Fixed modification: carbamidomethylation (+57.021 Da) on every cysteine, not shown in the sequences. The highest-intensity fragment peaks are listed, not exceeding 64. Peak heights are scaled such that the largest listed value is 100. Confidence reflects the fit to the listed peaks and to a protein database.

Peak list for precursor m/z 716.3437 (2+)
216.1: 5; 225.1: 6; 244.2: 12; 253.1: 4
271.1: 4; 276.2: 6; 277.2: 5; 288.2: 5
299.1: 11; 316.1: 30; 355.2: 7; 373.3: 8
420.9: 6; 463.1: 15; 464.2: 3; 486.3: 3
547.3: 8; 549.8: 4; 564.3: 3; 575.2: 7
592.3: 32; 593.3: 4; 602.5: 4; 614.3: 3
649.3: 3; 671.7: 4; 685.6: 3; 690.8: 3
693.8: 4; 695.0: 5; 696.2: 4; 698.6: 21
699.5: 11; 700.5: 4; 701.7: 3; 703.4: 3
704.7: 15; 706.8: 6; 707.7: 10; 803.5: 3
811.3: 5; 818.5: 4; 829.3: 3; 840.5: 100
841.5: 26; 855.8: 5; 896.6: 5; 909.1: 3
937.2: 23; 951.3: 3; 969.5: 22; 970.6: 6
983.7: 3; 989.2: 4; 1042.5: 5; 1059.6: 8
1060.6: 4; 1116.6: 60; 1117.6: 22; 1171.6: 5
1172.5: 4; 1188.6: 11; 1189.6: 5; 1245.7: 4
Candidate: WEFEPEQIEPK (0.99)
PTMs: none; Theoretical neutral mass: 1430.6718 Da; Mass error: +0.7 ppm; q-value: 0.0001; Protein's organism: Trypanosoma brucei; Precursor neutral mass: 1430.673 Da; Order not fixed by the main ion series: P5-E6, P10-K11
Fragment annotation: y2 244.2, y3 373.3, y4 486.3, y5 614.3, y7 840.5, y7^2 420.9, y8 969.5, y9 1116.6, y10 1245.7, b2 316.1, b3 463.1, b4 592.3, b6 818.5, b8 1059.6, b9 1188.6, y3-H2O 355.2, b8-NH3 1042.5, a2 288.2, a4 564.3, b2-NH3 or y5-H2O^2 299.1, b3 iso1 464.2, b4 iso1 593.3, y7 iso1 841.5, y8 iso1 970.6, b8 iso1 1060.6, y9 iso1 1117.6, b9 iso1 1189.6

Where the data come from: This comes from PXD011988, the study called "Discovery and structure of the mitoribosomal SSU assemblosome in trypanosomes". Sample species: Trypanosoma brucei brucei TREU927. Sample conditions: strain: TREU927; material: affinity-purified mitoribosomal small subunit assembly intermediate. The peptides result from digestion with trypsin. Acquisition was done on LTQ Orbitrap Elite. Fragment m/z values are accurate only to about 0.5.